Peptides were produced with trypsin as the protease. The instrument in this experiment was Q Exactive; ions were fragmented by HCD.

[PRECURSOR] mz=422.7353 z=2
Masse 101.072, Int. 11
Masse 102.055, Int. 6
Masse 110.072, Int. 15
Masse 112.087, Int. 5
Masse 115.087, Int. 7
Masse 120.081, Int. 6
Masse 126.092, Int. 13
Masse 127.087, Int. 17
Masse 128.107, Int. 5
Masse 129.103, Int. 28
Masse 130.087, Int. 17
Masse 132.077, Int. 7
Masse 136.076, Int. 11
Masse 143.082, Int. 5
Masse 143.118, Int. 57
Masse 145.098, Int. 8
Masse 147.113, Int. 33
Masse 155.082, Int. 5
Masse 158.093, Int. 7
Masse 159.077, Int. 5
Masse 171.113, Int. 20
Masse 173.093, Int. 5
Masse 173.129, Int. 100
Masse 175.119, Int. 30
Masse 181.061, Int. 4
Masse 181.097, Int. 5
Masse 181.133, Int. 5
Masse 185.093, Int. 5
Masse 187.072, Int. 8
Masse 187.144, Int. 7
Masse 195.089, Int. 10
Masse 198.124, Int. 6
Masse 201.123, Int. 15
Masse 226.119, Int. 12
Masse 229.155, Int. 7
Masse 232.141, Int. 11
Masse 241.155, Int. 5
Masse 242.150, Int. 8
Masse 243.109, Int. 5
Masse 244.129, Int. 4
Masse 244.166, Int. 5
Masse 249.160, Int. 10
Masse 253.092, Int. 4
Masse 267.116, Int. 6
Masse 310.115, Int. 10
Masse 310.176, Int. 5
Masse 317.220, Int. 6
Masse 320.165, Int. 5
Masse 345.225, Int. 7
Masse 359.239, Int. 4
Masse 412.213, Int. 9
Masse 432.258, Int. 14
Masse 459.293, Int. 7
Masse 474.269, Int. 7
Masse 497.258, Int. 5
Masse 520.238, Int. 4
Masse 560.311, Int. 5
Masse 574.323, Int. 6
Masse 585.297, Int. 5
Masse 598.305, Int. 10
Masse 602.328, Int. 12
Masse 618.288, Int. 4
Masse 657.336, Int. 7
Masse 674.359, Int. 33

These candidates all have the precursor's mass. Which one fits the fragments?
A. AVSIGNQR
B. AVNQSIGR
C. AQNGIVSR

B, peptide AVNQSIGR.

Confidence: high, 99%
What each peak is:
143.118: a2
674.359: y6
175.119: y1
171.113: b2
432.258: y4
232.141: y2
101.072: Imm-Q
657.336: y6-NH3
345.225: y3
158.093: y1-NH3
560.311: y5
112.087: Imm-R-NH3